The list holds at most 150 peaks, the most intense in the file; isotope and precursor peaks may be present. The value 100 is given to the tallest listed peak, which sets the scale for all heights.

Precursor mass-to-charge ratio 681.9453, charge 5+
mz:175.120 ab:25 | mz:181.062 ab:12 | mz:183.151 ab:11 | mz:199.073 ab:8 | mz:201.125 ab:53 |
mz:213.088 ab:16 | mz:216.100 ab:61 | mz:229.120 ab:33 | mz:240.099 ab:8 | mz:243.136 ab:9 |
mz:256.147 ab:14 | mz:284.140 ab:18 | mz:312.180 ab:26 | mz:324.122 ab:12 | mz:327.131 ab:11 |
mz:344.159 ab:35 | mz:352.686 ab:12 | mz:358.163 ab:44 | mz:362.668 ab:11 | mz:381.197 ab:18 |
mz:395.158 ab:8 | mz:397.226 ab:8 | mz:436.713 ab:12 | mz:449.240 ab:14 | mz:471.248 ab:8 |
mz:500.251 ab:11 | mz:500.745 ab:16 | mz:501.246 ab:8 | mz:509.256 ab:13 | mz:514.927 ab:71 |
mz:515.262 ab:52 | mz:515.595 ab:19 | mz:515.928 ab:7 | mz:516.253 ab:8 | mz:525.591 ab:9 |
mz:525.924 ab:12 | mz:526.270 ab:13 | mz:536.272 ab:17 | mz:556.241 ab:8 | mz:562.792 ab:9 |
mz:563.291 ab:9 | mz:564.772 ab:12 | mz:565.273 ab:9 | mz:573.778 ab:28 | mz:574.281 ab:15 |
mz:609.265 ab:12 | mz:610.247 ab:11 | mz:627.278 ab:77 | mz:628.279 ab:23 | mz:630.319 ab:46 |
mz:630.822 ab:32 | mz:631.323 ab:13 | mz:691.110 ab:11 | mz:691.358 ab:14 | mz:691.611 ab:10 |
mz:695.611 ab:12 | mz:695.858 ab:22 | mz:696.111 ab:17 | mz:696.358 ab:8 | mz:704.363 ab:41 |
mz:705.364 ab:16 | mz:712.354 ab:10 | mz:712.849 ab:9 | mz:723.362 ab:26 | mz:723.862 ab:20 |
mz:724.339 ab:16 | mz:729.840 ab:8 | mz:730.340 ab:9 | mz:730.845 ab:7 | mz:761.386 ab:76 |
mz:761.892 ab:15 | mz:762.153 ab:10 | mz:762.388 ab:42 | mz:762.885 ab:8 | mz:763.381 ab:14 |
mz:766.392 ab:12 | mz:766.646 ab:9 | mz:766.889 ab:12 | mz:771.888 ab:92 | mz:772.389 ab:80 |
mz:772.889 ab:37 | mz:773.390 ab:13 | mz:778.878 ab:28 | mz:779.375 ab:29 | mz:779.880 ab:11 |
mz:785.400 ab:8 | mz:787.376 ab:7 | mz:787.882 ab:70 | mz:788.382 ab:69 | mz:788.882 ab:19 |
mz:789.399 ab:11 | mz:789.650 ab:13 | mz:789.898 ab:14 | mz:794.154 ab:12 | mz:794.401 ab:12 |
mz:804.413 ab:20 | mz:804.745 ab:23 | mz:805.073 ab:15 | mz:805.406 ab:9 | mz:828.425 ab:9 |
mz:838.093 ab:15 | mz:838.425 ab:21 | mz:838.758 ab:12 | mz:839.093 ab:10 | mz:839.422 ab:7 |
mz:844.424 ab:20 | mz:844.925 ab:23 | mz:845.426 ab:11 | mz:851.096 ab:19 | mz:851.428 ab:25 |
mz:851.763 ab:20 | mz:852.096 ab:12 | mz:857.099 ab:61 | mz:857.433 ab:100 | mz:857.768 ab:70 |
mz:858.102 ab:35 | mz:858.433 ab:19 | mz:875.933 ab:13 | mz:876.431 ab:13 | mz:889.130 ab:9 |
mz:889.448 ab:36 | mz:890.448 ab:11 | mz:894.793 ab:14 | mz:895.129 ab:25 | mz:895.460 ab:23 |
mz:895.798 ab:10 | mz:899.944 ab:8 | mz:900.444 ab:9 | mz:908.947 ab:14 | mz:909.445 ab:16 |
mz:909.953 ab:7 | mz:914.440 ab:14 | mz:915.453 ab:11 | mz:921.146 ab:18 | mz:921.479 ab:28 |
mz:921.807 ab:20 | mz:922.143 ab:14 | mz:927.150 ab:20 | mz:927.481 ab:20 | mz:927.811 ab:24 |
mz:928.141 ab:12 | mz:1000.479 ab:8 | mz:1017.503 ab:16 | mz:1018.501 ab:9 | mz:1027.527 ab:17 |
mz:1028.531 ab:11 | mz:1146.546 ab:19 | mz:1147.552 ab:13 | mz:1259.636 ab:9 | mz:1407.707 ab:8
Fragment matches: y1 +R 175.120, y2 +H 312.180, y3 +H 449.240, y4 +S 536.272, y6 +PA 704.363, y6++ 352.686, y7 +G 761.386, y7++ 381.197, y8 +Q 889.448, y9 +Q 1017.503, y9++ 509.256, y10 +E 1146.546, y10++ 573.778, y11 +L 1259.636, y11++ 630.319, y12++ +W 723.362, y13++ +P 771.888, y13+++ 514.927, y14++ +L 828.425, y20+++ 785.400, y21+++ +G 804.413, y22+++ +T 838.093, y23+++ +G 857.099, y24+++ +L 894.793, y25+++ +P 927.150, b2 +SQ 216.100, b3 +Q 344.159, b5 +PD 556.241, b6 +A 627.278, b17++ 875.933, y8-NH3++ 436.713, y9-NH3 1000.479, y9-H2O++ 500.251, y9-NH3++ 500.745, y10-H2O++ 564.772, y13-NH3++ 763.381, b2-NH3 199.073, b3-NH3 327.131, b6-H2O 609.265, b6-NH3 610.247, int(DL-CO) 201.125, int(PD) 213.088, int(DL) 229.120, int(LE) 243.136, int(PW-CO) 256.147, int(PW) 284.140, int(DLE) 358.163, int(LPW) 397.226, int(DLEL) 471.248, int(ELPW) 526.270, y9-NH3++ isotope 501.246, y13+++ isotope 515.262, y13+++ 2nd isotope 515.595, y13+++ 3rd isotope 515.928, y10-H2O++ isotope 565.273, y10++ isotope 574.281, b6 isotope 628.279, y11++ isotope 630.822, y11++ 2nd isotope 631.323, y6 isotope 705.364, y12++ isotope 723.862, y7 isotope 762.388, y13++ isotope 772.389, y13++ 2nd isotope 772.889, y13++ 3rd isotope 773.390, y21+++ isotope 804.745, y21+++ 2nd isotope 805.073, y21+++ 3rd isotope 805.406, y22+++ isotope 838.425, y22+++ 2nd isotope 838.758, y22+++ 3rd isotope 839.093, y23+++ isotope 857.433, y23+++ 2nd isotope 857.768, y23+++ 3rd isotope 858.102, b17++ isotope 876.431, y8 isotope 890.448, y24+++ isotope 895.129, y24+++ 2nd isotope 895.460, y24+++ 3rd isotope 895.798, y25+++ isotope 927.481, y25+++ 2nd isotope 927.811, y25+++ 3rd isotope 928.141, y9 isotope 1018.501, y10 isotope 1147.552
ID: SQQPDAPLGTGANRDLELPWLEQQGPASHHR
P(correct): 0.99
Error: +8.5 ppm
Explained intensity: 68%
Species: Homo sapiens

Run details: Material from Homo sapiens was analysed. Peptides were generated by digestion with trypsin. Ion dissociation was performed by HCD.